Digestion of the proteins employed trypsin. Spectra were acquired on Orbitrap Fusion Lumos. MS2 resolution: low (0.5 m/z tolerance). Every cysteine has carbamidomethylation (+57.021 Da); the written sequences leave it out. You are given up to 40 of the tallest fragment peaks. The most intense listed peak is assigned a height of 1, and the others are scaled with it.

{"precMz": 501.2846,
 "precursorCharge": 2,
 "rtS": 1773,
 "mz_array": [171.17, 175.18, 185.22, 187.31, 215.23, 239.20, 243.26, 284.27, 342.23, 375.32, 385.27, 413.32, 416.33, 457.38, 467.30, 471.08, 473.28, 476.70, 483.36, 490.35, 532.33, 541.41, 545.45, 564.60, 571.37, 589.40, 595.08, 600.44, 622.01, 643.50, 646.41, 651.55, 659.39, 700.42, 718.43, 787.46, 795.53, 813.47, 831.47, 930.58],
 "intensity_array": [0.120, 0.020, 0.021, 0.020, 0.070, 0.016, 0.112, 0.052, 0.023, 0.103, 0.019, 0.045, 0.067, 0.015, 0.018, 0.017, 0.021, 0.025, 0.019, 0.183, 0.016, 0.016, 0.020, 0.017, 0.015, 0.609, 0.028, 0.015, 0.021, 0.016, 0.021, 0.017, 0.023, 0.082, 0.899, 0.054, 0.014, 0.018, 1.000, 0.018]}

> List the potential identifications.
AVIEVDSIR (99%)

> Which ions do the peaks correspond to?
b2+	171.17
y1+	175.18
b3+	284.27
y3+	375.32
b4+	413.32
y7++	416.33
y4-NH3+	473.28
y4+	490.35
y5+	589.40
y6-H2O+	700.42
y6+	718.43
y7+	831.47

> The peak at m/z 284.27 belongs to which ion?
m/z 284.27 is assigned as b3+, that is, the first 3 residues (AVI), charge 1+.

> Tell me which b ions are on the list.
b2, b3 and b4.